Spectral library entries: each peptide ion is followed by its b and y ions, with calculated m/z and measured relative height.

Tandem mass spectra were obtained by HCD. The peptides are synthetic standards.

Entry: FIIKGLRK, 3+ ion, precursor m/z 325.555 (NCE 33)
147.113 = 50 "y1" / 237.163 = 20 "y4++" / 261.160 = 30 "b2" / 301.211 = 120 "y5++" / 303.214 = 20 "y2"
357.753 = 50 "y6++" / 416.298 = 30 "y3" / 473.319 = 999 "y4" / 601.414 = 739 "y5" / 714.498 = 90 "y6"

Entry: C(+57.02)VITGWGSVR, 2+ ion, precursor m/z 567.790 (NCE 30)
175.119 = 50 "y1" / 260.106 = 579 "b2" / 361.219 = 10 "y3" / 373.190 = 110 "b3" / 418.241 = 100 "y4"
474.238 = 30 "b4" / 604.320 = 80 "y5" / 661.342 = 350 "y6" / 762.389 = 739 "y7" / 875.473 = 999 "y8"
974.542 = 40 "y9"

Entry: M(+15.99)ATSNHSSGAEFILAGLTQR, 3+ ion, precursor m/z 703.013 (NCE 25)
175.119 = 30 "y1" / 219.080 = 30 "b2" / 303.178 = 30 "y2" / 379.730 = 30 "y7++" / 404.225 = 120 "y3"
436.272 = 30 "y8++" / 480.696 = 50 "b10++" / 517.309 = 100 "y4" / 545.217 = 480 "b11++" / 574.331 = 959 "y5"
618.751 = 999 "b12++" / 645.368 = 819 "y6" / 675.293 = 649 "b13++" / 731.835 = 230 "b14++" / 758.452 = 739 "y7"
767.354 = 100 "b15++" / 795.865 = 70 "b16++" / 871.536 = 140 "y8" / 902.930 = 20 "b18++" / 944.979 = 20 "y18++"
960.384 = 50 "b10" / 1018.604 = 70 "y9" / 1089.427 = 260 "b11" / 1236.495 = 330 "b12" / 1349.579 = 130 "b13"

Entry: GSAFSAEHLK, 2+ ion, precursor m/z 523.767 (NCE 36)
145.061 = 200 "b2" / 147.113 = 140 "y1" / 216.098 = 120 "b3" / 260.197 = 140 "y2" / 342.687 = 40 "y6++"
363.166 = 20 "b4" / 397.256 = 340 "y3" / 416.222 = 120 "y7++" / 450.198 = 10 "b5" / 451.740 = 10 "y8++"
526.298 = 160 "y4" / 597.336 = 350 "y5" / 684.367 = 999 "y6" / 787.337 = 10 "b8" / 831.436 = 440 "y7"
902.473 = 140 "y8"

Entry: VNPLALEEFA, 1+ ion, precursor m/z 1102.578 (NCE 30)
214.119 = 709 "b2" / 311.171 = 470 "b3" / 424.255 = 480 "b4" / 495.293 = 999 "b5" / 608.377 = 519 "b6"
737.419 = 400 "b7" / 866.462 = 210 "b8" / 889.467 = 250 "y8"

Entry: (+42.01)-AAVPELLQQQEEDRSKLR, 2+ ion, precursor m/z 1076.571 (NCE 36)
175.119 = 949 "y1" / 185.092 = 999 "b2" / 284.160 = 699 "b3" / 288.203 = 130 "y2" / 381.213 = 60 "b4"
416.298 = 120 "y3" / 503.330 = 509 "y4" / 510.256 = 80 "b5" / 580.805 = 50 "y9++" / 623.340 = 120 "b6"
644.834 = 70 "y10++" / 659.431 = 809 "y5" / 708.863 = 110 "y11++" / 736.424 = 50 "b7" / 765.405 = 90 "y12++"
774.458 = 130 "y6" / 821.947 = 390 "y13++" / 886.469 = 120 "y14++" / 903.501 = 80 "y7" / 934.995 = 809 "y15++"
984.529 = 140 "y16++" / 989.516 = 20 "b17++" / 1020.048 = 80 "y17++" / 1032.543 = 30 "y8" / 1160.602 = 20 "y9"
1288.660 = 30 "y10" / 1416.719 = 30 "y11" / 1649.813 = 30 "b14" / 1864.940 = 20 "b16" / 1868.982 = 40 "y15"
1978.024 = 40 "b17"

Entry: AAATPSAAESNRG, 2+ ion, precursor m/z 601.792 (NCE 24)
143.081 = 80 "b2" / 214.119 = 180 "b3" / 315.166 = 519 "b4" / 412.219 = 10 "b5" / 433.215 = 40 "y4"
444.712 = 699 "y9++" / 495.236 = 240 "y10++" / 530.755 = 50 "y11++" / 562.258 = 50 "y5" / 564.276 = 10 "b12++"
566.273 = 10 "y12++" / 570.288 = 30 "b7" / 633.295 = 90 "y6" / 641.325 = 10 "b8" / 704.332 = 40 "y7"
791.364 = 60 "y8" / 888.417 = 999 "y9" / 989.465 = 60 "y10" / 1060.502 = 40 "y11"

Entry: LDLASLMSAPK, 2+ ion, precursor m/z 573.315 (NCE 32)
147.113 = 100 "y1" / 229.118 = 759 "b2" / 244.166 = 679 "y2" / 315.203 = 180 "y3" / 342.202 = 310 "b3"
402.235 = 240 "y4" / 413.239 = 40 "b4" / 500.271 = 30 "b5" / 533.275 = 300 "y5" / 646.359 = 230 "y6"
733.391 = 999 "y7" / 804.428 = 859 "y8" / 917.512 = 509 "y9" / 1032.539 = 320 "y10"

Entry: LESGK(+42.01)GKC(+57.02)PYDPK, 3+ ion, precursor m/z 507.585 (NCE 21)
147.113 = 10 "y1" / 243.134 = 270 "b2" / 244.166 = 450 "y2" / 330.166 = 10 "b3" / 451.724 = 20 "b8++"
567.784 = 20 "y9++" / 596.295 = 30 "y10++" / 619.309 = 30 "y5" / 639.295 = 340 "b11++" / 639.811 = 999 "y11++"
704.332 = 180 "y12++" / 742.409 = 10 "b7" / 902.440 = 30 "b8"

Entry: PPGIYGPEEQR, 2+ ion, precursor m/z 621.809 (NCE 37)
175.119 = 140 "y1" / 195.113 = 50 "b2" / 252.134 = 130 "b3" / 303.178 = 310 "y2" / 329.661 = 40 "y5++"
358.172 = 10 "y6++" / 365.218 = 140 "b4" / 432.220 = 100 "y3" / 439.704 = 30 "y7++" / 528.282 = 50 "b5"
561.263 = 20 "y4" / 573.283 = 230 "y10++" / 585.303 = 40 "b6" / 658.315 = 300 "y5" / 715.337 = 789 "y6"
811.398 = 50 "b8" / 878.400 = 999 "y7" / 940.441 = 50 "b9" / 991.484 = 180 "y8" / 1048.506 = 599 "y9"
1145.559 = 619 "y10"

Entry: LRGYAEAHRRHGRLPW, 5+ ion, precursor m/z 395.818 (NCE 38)
135.600 = 23 "b2++" / 205.097 = 209 "y1" / 270.192 = 441 "b2" / 302.150 = 999 "y2" / 327.214 = 465 "b3"
352.190 = 46 "b9+++" / 383.211 = 163 "y6++" / 404.223 = 93 "b10+++" / 405.564 = 46 "y9+++" / 415.234 = 186 "y3"
429.243 = 418 "y10+++" / 468.917 = 46 "b12+++" / 472.257 = 325 "y11+++" / 490.277 = 418 "b4" / 495.936 = 558 "y12+++"
527.781 = 325 "b9++" / 550.290 = 70 "y13+++" / 561.314 = 116 "b5" / 569.298 = 116 "y14+++" / 571.335 = 116 "y4"
628.357 = 279 "y5" / 690.357 = 93 "b6" / 765.415 = 256 "y6"

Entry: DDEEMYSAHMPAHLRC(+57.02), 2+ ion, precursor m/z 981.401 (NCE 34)
179.048 = 40 "y1" / 231.061 = 190 "b2" / 335.150 = 70 "y2" / 360.104 = 290 "b3" / 448.234 = 90 "y3"
489.146 = 360 "b4" / 511.245 = 30 "y8++" / 546.763 = 10 "y9++" / 585.293 = 90 "y4" / 620.187 = 100 "b5"
656.330 = 60 "y5" / 671.811 = 50 "y11++" / 737.331 = 60 "y12++" / 753.382 = 999 "y6" / 783.250 = 50 "b6"
801.852 = 20 "y13++" / 866.374 = 30 "y14++" / 870.282 = 20 "b7" / 884.423 = 400 "y7" / 892.380 = 20 "b15++"
941.319 = 30 "b8" / 1021.482 = 300 "y8" / 1078.378 = 140 "b9" / 1092.519 = 180 "y9" / 1179.551 = 320 "y10"
1209.419 = 30 "b10" / 1342.614 = 200 "y11" / 1473.655 = 60 "y12"

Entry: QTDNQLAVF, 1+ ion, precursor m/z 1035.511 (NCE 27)
265.155 = 91 "y2" / 345.140 = 114 "b3" / 459.183 = 681 "b4" / 587.242 = 681 "b5" / 700.326 = 704 "b6"
771.363 = 999 "b7" / 870.432 = 795 "b8"